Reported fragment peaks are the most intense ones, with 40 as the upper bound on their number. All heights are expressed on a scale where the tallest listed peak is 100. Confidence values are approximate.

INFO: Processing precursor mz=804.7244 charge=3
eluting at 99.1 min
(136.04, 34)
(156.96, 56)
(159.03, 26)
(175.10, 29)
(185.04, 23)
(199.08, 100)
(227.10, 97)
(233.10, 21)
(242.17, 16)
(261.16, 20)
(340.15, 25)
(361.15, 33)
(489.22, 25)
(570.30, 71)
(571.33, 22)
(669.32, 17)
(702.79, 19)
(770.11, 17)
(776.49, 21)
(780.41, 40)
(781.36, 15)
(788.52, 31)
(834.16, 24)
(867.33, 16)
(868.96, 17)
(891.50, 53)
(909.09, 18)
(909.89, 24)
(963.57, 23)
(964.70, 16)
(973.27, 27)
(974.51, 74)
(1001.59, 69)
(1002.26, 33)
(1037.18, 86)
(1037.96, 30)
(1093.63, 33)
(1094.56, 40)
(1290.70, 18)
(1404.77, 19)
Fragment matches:
ion	m/z
imm. Y	136.04
imm. W	159.03
y1	175.10
a2	199.08
b2	227.10
b3	340.15
y3	361.15
y4	489.22
y12++	702.79
y13++	776.49
y7	788.52
y14++	834.16
y15++	891.50
y16++	973.27
y8	974.51
y17++	1001.59
y18++	1037.18
y19++	1093.63
y11	1290.70
y12	1404.77
Proposed peptide: LLLAGYDDFNCNVWDALKADR (confidence 0.99)
Modified residues: none
Bonds covered: 14 of 20
Protein: Guanine nucleotide-binding protein G(I)/G(S)/G(T) subunit beta-1 (Gnb1, P62874)
Residues: 284-304
Measured neutral mass: 2411.151 Da

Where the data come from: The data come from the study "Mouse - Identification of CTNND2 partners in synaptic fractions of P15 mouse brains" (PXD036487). This one is from Mus musculus. Sample conditions: strain: Swiss; material: brain synaptic membrane fraction; time: postnatal day 15. Digestion protease: trypsin. Setup: Orbitrap Fusion, HCD. The fragment scans are low resolution (about ±0.5 m/z).